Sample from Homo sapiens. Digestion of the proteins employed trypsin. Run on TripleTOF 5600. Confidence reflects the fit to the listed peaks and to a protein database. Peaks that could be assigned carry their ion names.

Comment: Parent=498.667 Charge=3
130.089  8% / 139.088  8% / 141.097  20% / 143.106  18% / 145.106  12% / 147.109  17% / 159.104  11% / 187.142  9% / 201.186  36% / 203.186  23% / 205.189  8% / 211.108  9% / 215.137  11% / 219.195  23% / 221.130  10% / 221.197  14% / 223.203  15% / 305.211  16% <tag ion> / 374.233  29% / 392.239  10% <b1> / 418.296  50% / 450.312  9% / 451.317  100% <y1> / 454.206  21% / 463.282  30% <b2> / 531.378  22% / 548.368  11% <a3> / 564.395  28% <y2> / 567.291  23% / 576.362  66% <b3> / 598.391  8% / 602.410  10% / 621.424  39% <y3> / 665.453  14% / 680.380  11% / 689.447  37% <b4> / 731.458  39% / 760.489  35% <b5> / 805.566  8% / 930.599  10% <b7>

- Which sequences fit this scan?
  [+304.2054]-SALLALGLK[+304.2054] (secure)

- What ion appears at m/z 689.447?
  m/z 689.447 = b4; the first 4 residues (SALL), charge 1+.

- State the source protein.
  Splicing factor 3A subunit 3 (SF3A3, Q12874), residues 265 to 273.